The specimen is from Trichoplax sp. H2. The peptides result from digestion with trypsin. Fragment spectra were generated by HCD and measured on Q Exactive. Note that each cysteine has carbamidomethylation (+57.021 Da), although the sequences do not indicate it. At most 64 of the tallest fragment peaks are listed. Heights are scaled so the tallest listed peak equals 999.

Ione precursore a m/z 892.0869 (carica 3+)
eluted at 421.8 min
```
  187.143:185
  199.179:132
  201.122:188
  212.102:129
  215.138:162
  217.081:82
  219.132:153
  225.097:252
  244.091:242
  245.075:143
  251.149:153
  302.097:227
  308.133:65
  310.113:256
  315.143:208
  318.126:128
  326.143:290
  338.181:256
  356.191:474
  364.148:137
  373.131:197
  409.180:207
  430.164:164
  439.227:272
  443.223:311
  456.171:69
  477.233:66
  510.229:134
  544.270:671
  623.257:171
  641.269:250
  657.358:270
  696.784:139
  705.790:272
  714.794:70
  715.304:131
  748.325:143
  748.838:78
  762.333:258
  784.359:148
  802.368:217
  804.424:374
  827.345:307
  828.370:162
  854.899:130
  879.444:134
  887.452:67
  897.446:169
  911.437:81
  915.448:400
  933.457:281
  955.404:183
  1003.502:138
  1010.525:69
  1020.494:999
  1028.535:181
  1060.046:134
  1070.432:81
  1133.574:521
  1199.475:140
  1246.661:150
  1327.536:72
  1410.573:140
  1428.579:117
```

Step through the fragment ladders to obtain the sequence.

Charge 3+ and m/z 892.0869 put the neutral mass of the precursor at 2673.239 Da.

y ladder, read from the C-terminal end, beginning with water plus a proton (19.018):
y2 219.132: +200.114 = perhaps L/I + S, or T + V (order unknown)
y3 356.191: +137.059 = H
y4 443.223: +87.032 = S
y5 544.270: +101.047 = T
y6 657.358: +113.088 = L/I
y7 804.424: +147.066 = F
y8 933.457: +129.033 = E
y9 1020.494: +87.037 = S
y10 1133.574: +113.080 = L/I
y11 1246.661: +113.087 = L/I
From the final y ion to the whole peptide (MH+): 1427.59 = an unread stretch

The b series goes from the N-terminus, and its starting value is a proton (1.007):
b? 310.113: +309.106 = an unread stretch
b? 409.180: +99.067 = V
b? 510.229: +101.049 = T
b? 641.269: +131.040 = M
b? 827.345: +186.076 = W
b? 955.404: +128.059 = Q
b? 1070.432: +115.028 = D
b? 1199.475: +129.043 = E
b? 1327.536: +128.061 = perhaps Q, or A + G (order unknown)
b? 1428.579: +101.043 = T

Partial sequence: (309.106 Da)VTMWQDE(128.061 Da)TLLSEFLTSH(200.114 Da). L stands for leucine or isoleucine, which have the same mass.

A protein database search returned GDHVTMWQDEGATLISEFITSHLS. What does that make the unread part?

309.106 = GDH (calculated 309.107)
128.061 = GA (calculated 128.059)
200.114 = LS (calculated 200.116)
Peptide mass: 2673.238 Da (calculated).

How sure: 0.99
Ion assignments: 219.13 (y2), 356.19 (y3), 443.22 (y4), 544.27 (y5), 657.36 (y6), 804.42 (y7), 933.46 (y8), 1020.49 (y9), 1133.57 (y10), 1246.66 (y11), 310.11 (b3), 409.18 (b4), 510.23 (b5), 641.27 (b6), 827.35 (b7), 955.40 (b8), 1070.43 (b9), 1199.48 (b10), 1327.54 (b12), 1428.58 (b13), 714.79 (b13^2+), 201.12 (y2-H2O), 338.18 (y3-H2O), 915.45 (y8-H2O), 623.26 (b6-H2O), 1410.57 (b13-H2O), 705.79 (b13-H2O^2+), 762.33 (b14-H2O^2+), 187.14 (internal TL-CO), 215.14 (internal TL), 217.08 (internal SE), 225.10 (internal SH), 244.09 (internal QD), 245.08 (internal DE), 251.15 (internal HL), 302.10 (internal DEG), 308.13 (internal TSH-H2O), 315.14 (internal WQ), 318.13 (internal MW), 326.14 (internal TSH), 364.15 (internal SEF), 373.13 (internal QDE), 439.23 (internal ITSH), 477.23 (internal ISEF)